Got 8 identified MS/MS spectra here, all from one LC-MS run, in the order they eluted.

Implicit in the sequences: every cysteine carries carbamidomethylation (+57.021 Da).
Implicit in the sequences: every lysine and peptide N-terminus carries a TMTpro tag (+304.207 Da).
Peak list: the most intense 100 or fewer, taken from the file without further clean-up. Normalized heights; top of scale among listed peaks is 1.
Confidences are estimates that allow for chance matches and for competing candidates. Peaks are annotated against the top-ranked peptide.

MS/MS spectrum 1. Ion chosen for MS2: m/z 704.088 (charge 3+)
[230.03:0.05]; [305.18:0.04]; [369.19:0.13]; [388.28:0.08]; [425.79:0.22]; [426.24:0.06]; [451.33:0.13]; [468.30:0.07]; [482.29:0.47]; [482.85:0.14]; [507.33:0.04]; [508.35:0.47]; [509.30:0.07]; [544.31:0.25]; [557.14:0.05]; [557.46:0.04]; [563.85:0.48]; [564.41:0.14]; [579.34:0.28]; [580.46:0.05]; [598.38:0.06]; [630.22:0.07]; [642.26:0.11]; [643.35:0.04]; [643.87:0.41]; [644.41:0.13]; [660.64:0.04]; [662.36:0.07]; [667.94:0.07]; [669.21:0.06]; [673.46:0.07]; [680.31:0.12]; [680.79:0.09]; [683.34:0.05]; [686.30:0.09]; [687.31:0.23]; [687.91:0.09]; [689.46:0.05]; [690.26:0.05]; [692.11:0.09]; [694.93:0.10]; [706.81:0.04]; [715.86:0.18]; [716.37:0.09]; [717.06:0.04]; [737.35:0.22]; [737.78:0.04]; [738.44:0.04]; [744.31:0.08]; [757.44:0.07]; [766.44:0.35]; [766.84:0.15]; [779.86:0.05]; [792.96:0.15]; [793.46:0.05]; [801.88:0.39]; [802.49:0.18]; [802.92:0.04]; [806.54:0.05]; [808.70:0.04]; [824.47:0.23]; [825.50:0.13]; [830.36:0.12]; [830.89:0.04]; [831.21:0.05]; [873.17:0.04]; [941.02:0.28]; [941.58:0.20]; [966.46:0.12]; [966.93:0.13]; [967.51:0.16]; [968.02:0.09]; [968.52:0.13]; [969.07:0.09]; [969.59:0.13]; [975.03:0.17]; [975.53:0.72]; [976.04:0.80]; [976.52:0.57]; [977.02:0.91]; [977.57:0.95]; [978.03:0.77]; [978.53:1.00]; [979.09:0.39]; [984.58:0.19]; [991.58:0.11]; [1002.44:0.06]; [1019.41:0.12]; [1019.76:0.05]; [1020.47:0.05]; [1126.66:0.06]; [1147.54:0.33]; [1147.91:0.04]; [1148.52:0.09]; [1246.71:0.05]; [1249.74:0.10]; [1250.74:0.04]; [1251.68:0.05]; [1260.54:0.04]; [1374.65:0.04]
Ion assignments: y1 = 451.33, y2 = 508.35, y3 = 579.34, y4 = 680.31, y6 = 824.47, y7 = 984.58, y8 = 1147.54, y9 = 1260.54, b2++ = 425.79, b3++ = 482.29, b4 = 1126.66, b4++ = 563.85, b5++ = 643.87, b7++ = 715.86, b8++ = 766.44, b9++ = 801.88, b10++ = 830.36, y4-H2O = 662.36, y7-H2O = 966.46, b8-H2O++ = 757.44, b9-H2O++ = 792.96, y5++ or b1++ = 369.19, y10++ or b6++ = 687.31, y5 or b1 = 737.35, y2 iso1 = 509.30, y3 iso1 = 580.46, y6 iso1 = 825.50
Top candidate: KLIYCSGTAGK
ID confidence: very high

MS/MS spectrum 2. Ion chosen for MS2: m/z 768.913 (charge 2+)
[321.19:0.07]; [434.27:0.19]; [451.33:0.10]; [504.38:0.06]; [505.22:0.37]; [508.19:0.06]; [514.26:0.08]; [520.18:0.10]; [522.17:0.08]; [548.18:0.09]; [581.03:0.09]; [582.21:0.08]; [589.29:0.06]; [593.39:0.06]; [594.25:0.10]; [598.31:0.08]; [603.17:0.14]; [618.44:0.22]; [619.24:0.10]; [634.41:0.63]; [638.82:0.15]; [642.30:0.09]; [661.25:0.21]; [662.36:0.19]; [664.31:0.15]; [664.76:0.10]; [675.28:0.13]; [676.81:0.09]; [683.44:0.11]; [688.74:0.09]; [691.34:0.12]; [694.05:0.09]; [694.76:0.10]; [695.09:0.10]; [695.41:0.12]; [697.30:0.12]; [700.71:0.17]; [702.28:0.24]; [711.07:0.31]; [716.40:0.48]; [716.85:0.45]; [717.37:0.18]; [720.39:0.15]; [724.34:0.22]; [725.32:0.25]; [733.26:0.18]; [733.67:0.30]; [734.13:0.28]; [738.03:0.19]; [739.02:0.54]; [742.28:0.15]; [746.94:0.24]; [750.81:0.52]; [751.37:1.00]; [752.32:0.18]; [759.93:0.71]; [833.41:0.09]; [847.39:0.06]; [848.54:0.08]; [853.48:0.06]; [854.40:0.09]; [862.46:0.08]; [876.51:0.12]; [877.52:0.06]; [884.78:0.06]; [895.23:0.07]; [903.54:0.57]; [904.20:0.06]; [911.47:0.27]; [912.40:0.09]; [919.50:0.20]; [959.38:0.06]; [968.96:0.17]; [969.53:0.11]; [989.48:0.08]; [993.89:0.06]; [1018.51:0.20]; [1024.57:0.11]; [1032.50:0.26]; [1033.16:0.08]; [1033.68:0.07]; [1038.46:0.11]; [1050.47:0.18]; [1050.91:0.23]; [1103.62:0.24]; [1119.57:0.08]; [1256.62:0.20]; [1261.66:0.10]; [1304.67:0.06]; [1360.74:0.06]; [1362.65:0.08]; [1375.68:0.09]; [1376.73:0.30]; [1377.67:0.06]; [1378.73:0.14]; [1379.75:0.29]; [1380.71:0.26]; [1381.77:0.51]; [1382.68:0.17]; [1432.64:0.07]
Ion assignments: y6 = 634.41, y8 = 862.46, y9 = 919.50, y11 = 1103.62, b1 = 434.27, b3 = 618.44, b4 = 675.28, b6 = 903.54, b8 = 1119.57, b10 = 1261.66, b11 = 1362.65, y5 or b2 = 505.22, y10 or b7 = 1032.50, p-H2O++ = 759.93
Top candidate: EALGLDESAATR
ID confidence: very high

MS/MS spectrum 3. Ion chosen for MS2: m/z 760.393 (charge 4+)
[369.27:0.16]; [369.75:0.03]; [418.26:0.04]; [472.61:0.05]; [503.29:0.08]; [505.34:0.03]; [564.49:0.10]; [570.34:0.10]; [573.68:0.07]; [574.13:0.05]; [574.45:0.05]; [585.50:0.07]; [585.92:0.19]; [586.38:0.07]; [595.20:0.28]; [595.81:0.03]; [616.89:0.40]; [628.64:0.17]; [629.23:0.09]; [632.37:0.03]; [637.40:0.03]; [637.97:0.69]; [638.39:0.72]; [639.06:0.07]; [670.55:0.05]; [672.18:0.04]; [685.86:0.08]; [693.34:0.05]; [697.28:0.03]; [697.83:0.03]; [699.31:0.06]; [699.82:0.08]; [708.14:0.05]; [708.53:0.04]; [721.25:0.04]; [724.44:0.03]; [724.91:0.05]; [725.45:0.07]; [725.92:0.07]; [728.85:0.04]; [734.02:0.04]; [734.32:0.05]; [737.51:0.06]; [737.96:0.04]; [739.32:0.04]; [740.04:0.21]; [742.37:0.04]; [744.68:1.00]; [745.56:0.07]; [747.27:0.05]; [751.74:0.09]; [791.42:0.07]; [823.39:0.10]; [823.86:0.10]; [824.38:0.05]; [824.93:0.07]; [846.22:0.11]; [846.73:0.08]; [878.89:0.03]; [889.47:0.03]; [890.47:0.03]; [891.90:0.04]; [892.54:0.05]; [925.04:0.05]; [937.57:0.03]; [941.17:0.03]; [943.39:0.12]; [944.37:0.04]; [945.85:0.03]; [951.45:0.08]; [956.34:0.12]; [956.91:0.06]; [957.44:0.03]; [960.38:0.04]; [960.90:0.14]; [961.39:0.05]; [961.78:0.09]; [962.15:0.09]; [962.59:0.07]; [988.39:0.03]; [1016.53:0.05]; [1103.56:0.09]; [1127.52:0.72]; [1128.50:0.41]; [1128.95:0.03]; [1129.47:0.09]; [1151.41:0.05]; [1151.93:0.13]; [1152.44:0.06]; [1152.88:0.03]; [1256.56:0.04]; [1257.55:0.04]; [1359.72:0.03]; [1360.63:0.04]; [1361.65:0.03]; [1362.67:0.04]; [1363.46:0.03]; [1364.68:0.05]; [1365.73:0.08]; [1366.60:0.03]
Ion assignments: y5 = 503.29, y7 = 747.27, y9 = 943.39, y11 = 1127.52, y11++ = 564.49, y12 = 1256.56, y12++ = 628.64, y21++ = 1151.93, b1 = 737.51, b1++ = 369.27, b9++ = 823.39, b11++ = 956.34, b11+++ = 638.39, y8 or b17+++ = 846.22, y9 iso1 = 944.37, y11 iso1 = 1128.50, y12 iso1 = 1257.55
Top candidate: KPPYFEGM[Oxidation]AHEPSPVEDISGAR
ID confidence: very high

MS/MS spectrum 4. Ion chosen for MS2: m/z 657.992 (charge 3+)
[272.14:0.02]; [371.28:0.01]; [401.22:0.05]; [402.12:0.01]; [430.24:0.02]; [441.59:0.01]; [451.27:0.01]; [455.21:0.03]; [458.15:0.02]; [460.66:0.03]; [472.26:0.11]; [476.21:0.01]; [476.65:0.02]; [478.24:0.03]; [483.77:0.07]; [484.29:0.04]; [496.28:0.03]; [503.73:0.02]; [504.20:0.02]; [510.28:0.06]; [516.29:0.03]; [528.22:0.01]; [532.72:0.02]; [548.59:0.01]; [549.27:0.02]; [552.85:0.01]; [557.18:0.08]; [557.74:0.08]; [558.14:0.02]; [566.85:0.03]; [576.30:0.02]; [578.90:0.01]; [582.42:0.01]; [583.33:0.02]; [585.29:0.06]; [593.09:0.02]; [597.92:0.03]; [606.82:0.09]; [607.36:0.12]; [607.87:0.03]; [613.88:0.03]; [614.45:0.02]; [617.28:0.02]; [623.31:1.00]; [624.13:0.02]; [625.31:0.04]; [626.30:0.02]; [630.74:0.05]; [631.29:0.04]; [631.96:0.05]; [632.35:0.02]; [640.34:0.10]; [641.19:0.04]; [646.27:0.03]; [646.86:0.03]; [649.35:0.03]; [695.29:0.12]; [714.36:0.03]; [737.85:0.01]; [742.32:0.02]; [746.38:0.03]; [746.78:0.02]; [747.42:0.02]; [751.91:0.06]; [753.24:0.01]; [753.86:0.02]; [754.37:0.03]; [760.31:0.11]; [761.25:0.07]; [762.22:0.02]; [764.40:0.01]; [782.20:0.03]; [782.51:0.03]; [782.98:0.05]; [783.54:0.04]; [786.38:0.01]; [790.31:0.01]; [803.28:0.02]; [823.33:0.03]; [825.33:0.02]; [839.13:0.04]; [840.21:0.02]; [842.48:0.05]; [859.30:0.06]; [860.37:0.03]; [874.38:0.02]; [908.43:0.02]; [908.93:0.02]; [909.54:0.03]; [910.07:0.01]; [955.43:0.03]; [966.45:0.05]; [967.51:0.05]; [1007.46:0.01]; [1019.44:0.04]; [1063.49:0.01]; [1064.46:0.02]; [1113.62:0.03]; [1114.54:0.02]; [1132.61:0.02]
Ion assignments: y3 = 401.22, y4 = 516.29, y5 = 631.29, y6 = 760.31, y7 = 859.30, y10++ = 613.88, b4 = 746.38, b5 = 909.54, b6 = 966.45, b7 = 1113.62, b7++ = 557.18, b8++ = 606.82, y3 iso1 = 402.12, y7 iso1 = 860.37, b7 iso1 = 1114.54
Top candidate: QLAEYGFVEDDPER
ID confidence: high

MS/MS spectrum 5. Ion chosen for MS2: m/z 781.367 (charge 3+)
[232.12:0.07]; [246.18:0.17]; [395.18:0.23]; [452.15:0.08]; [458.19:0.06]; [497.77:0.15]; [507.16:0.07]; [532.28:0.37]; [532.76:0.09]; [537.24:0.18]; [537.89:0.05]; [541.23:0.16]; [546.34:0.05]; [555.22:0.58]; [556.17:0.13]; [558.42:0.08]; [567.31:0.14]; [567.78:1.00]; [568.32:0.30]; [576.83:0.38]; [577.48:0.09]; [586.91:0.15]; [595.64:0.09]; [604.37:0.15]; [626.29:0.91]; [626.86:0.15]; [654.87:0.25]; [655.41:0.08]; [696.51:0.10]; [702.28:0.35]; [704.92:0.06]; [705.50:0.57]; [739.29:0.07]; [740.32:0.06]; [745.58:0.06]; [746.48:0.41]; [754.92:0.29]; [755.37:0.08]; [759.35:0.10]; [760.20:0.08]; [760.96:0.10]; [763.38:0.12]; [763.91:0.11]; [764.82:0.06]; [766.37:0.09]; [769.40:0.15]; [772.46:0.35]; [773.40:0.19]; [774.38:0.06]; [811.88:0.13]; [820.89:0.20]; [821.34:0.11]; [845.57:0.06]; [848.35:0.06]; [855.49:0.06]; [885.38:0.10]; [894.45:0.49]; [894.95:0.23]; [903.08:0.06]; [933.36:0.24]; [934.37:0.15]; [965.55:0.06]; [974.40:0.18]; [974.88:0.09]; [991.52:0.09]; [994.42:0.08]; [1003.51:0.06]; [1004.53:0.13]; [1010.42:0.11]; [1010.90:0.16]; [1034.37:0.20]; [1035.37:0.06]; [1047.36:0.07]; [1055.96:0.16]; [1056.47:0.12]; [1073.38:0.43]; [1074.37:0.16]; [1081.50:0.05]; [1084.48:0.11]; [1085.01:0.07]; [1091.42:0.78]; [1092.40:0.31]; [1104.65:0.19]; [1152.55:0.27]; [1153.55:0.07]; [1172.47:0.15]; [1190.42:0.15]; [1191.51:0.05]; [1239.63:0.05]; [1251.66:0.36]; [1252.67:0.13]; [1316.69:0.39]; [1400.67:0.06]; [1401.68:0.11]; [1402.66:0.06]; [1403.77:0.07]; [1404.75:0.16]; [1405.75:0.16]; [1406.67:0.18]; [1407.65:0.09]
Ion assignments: y2 = 232.12, y3 = 395.18, y4 = 555.22, y5 = 702.28, y7 = 933.36, y8 = 1034.37, y9 = 1091.42, y9++ = 546.34, y10 = 1190.42, y10++ = 595.64, y13++ = 739.29, b3 = 604.37, b6 = 994.42, b7 = 1081.50, b8 = 1152.55, b8++ = 576.83, b9 = 1251.66, b9++ = 626.29, b10++ = 654.87, b13++ = 820.89, b14++ = 894.45, b15++ = 974.40, b16++ = 1055.96, b17++ = 1084.48, y6-H2O = 755.37, y10-H2O = 1172.47, y10-H2O++ = 586.91, b11-H2O++ = 696.51, b13-H2O++ = 811.88, b14-H2O++ = 885.38, b15-H2O++ = 965.55, y4-H2O or y9-H2O++ = 537.24, b11++ or b4 = 705.50, y4 iso1 = 556.17, y7 iso1 = 934.37, y8 iso1 = 1035.37, y9 iso1 = 1092.40, b8 iso1 = 1153.55, y10 iso1 = 1191.51, b9 iso1 = 1252.67
Top candidate: SVLTCESAVGTCAFCYGR
ID confidence: very high

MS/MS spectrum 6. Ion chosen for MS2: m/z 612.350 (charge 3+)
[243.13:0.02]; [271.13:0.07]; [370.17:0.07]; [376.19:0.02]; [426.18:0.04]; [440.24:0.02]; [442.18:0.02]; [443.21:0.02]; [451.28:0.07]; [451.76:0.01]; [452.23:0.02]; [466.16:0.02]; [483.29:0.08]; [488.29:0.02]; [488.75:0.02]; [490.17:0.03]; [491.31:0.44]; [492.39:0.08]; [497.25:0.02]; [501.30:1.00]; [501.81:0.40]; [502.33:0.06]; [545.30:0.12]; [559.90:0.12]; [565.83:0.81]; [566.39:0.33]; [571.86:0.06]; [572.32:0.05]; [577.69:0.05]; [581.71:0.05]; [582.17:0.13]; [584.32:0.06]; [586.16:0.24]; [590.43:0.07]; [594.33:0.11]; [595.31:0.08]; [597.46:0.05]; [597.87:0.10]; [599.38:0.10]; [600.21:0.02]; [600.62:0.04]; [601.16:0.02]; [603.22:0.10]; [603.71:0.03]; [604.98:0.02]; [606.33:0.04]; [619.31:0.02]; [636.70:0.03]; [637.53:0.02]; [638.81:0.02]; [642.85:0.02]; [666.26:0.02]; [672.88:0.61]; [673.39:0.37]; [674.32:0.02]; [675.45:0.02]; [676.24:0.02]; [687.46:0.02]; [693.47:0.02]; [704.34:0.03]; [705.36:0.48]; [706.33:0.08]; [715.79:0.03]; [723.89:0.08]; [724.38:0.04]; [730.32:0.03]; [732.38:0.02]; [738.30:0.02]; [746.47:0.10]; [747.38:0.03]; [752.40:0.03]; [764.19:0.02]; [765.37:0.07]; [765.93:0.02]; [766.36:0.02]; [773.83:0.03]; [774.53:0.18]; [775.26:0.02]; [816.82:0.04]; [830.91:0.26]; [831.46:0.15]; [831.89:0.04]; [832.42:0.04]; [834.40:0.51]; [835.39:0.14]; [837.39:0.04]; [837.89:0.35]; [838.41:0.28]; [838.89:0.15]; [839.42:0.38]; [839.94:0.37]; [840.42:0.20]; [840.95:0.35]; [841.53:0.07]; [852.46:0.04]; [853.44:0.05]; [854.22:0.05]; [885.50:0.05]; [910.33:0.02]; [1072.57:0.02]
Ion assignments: y5 = 599.38, y6 = 746.47, y8++ = 501.30, y9++ = 565.83, y11++ = 672.88, b2 = 491.31, b3 = 590.43, b4 = 705.36, b5 = 834.40, b7++ = 545.30, b10++ = 723.89, b11++ = 774.53, b12++ = 830.91, b3-H2O = 572.32, b2 iso1 = 492.39, y5 iso1 = 600.21, b4 iso1 = 706.33, y6 iso1 = 747.38, b5 iso1 = 835.39
Top candidate: ADVDEVRFPLTLR
ID confidence: very high

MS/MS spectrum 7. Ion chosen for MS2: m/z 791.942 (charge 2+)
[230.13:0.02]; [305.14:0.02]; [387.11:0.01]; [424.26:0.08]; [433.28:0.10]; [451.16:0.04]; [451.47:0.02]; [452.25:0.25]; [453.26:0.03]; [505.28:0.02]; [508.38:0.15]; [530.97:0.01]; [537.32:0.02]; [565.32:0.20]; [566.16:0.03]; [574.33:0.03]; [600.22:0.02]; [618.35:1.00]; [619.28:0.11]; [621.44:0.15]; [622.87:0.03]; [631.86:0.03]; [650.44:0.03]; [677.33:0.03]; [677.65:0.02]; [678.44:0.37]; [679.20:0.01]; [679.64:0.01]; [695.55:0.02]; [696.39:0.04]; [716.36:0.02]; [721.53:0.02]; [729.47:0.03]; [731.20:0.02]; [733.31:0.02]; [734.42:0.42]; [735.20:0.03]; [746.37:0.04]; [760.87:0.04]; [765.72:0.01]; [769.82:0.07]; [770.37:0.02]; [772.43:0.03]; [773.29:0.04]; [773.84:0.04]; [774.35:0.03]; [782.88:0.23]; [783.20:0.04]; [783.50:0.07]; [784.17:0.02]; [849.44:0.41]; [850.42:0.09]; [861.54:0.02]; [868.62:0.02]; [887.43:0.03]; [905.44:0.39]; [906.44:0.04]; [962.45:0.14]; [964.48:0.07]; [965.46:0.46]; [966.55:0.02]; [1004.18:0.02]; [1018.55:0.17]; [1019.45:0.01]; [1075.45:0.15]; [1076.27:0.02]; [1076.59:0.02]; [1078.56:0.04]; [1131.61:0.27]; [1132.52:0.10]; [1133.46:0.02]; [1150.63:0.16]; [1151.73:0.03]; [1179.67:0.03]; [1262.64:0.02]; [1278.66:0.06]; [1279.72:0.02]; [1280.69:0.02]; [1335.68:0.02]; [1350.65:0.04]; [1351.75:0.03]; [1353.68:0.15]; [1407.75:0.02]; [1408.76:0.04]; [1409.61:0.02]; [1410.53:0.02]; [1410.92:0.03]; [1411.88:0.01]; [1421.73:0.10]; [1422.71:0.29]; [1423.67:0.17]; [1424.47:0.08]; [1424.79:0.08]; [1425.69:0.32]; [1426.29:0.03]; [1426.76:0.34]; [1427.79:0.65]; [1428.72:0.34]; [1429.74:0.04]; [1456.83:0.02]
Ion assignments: y5 = 505.28, y6 = 618.35, y9 = 905.44, y10 = 1018.55, y11 = 1131.61, b1 = 452.25, b2 = 565.32, b3 = 678.44, b6 = 965.46, b7 = 1078.56, b8 = 1179.67, b9 = 1280.69, b10 = 1351.75, b11 = 1408.76, y8-H2O = 772.43, y8-NH3 = 773.29, y9-H2O = 887.43, b9-H2O = 1262.64, a1 = 424.26, a2 = 537.32, a3 = 650.44, p-H2O++ = 782.88, b2 iso1 = 566.16, y6 iso1 = 619.28, y9 iso1 = 906.44, b6 iso1 = 966.55, y10 iso1 = 1019.45, y11 iso1 = 1132.52, b11 iso1 = 1409.61
Top candidate: FLLDGDLTTAGR
ID confidence: very high

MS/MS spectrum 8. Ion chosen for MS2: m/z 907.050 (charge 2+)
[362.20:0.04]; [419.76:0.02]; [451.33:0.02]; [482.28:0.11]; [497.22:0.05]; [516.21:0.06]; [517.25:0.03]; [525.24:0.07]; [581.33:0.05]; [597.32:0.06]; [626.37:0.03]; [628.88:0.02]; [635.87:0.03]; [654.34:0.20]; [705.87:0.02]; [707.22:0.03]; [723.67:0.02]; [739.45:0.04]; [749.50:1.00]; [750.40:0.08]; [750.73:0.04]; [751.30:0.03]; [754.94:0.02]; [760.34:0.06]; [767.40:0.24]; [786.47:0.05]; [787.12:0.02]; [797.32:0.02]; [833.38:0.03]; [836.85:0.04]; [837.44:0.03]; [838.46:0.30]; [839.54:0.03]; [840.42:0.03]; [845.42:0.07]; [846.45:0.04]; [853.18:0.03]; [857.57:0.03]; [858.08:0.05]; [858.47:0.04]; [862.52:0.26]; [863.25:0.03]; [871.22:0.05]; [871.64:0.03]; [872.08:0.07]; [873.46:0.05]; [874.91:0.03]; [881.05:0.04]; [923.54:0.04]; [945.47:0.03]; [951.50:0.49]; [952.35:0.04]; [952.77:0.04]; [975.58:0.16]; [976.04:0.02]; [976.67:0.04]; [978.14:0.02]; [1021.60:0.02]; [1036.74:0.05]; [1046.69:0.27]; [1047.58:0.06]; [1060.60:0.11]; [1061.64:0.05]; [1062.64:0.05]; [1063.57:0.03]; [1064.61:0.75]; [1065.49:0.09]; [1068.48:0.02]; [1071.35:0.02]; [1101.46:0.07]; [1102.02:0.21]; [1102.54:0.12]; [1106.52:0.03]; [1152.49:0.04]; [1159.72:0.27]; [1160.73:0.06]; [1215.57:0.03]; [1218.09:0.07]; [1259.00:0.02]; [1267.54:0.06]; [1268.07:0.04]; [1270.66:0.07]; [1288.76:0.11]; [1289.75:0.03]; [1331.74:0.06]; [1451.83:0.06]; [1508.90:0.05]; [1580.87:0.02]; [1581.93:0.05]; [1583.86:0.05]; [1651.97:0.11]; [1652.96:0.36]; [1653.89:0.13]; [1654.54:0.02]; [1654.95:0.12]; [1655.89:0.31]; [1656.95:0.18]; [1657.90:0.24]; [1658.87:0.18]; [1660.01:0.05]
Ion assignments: y4 = 482.28, y5 = 581.33, y7 = 749.50, y8 = 862.52, y9 = 975.58, y10 = 1046.69, y11 = 1159.72, y12 = 1288.76, y13 = 1451.83, b1 = 362.20, b2 = 525.24, b3 = 654.34, b4 = 767.40, b5 = 838.46, b6 = 951.50, b7 = 1064.61, b10 = 1331.74, a2 = 497.22, a3 = 626.37, a4 = 739.45, a6 = 923.54, y7 iso1 = 750.40, b5 iso1 = 839.54, b6 iso1 = 952.35, y10 iso1 = 1047.58, b7 iso1 = 1065.49, y11 iso1 = 1160.73, y12 iso1 = 1289.75
Top candidate: GYELALIPAVPLPR
ID confidence: very high

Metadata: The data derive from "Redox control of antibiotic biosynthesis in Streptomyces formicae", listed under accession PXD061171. The sample originates from Streptomyces formicae. The sample: material: whole-cell biomass; medium: SFM agar; time: 5 days growth. The enzyme used for digestion was trypsin. Note that the data were acquired on Orbitrap Eclipse with CID fragmentation. Fragments were measured at unit resolution, so match them within 0.5 m/z.